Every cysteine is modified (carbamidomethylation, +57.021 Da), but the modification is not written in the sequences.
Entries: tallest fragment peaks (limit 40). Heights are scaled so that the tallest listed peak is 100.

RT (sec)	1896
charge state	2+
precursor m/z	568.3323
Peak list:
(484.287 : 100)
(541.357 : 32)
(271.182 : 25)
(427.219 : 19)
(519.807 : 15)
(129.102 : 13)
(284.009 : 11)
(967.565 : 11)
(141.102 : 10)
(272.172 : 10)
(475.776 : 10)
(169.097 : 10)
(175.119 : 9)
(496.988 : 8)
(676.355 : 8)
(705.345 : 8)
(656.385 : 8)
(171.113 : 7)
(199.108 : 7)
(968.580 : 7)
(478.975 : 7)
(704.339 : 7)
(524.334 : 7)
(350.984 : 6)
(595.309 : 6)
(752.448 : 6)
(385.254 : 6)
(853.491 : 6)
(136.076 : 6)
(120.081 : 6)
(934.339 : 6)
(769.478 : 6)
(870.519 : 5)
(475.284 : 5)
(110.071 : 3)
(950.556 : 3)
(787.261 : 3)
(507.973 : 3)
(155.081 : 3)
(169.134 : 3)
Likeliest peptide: PAPTIDIRPR
Chance of being right: 0.99
Modified residues: none
Monoisotopic mass: 1134.6509 Da
Error: -0.8 ppm
Backbone bonds with an ion: 7 of 9
Measured neutral mass: 1134.650 Da
Explained peaks:
ion	m/z
a2	141.102
b2	169.097
int. PT-CO	171.113
y1	175.119
int. PT	199.108
y2	272.172
int. PTID	427.219
y8-H2O++	475.284
y8-NH3++	475.776
y8++	484.287
y9++	519.807
y4-NH3	524.334
y4	541.357
b6	595.309
y5	656.385
y6-NH3	752.448
y7-NH3	853.491
y7	870.519
y8	967.565

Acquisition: Sample species: Homo sapiens. Fragmentation mode: HCD.